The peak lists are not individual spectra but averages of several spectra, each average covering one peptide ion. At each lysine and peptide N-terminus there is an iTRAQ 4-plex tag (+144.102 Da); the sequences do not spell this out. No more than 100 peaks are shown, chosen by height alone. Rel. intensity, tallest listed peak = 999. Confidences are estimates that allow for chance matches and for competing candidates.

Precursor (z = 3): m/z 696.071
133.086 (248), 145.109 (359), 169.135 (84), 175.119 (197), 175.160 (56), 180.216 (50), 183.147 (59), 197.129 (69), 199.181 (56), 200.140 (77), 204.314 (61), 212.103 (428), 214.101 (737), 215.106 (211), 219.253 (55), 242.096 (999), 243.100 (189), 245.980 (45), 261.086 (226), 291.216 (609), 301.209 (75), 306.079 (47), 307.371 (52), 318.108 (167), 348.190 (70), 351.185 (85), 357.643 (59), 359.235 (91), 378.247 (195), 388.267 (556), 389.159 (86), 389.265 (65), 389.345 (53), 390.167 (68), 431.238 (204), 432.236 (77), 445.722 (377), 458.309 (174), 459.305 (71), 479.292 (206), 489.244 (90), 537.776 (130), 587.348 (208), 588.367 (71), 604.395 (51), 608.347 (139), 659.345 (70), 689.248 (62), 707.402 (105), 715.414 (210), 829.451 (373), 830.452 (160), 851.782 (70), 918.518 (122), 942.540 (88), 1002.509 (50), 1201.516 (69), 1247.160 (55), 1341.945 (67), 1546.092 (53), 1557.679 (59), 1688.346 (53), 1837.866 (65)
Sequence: LTVEQNIIIPNVETSK, very high
Mods: only the fixed ones
Chemical formula: C87[13C]6H160N22[15N]2O29
Bond coverage: 12 of 15
Source protein: Ferredoxin--nitrite reductase, chloroplastic (NIR1, Q39161)
Position in protein: 421-436
Taxon: Arabidopsis thaliana
Identified fragments:
y1: 291.216
b6: 829.451
whole tag: 145.109
b5: 715.414
b4: 587.348
y3: 479.292
y2: 378.247
b3: 458.309
b6 13C: 830.452
y4: 608.347
y7: 918.518
y5: 707.402
b2: 359.235
b7: 942.540
b3 13C: 459.305

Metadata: Sample: Arabidopsis thaliana. Fragmented using HCD.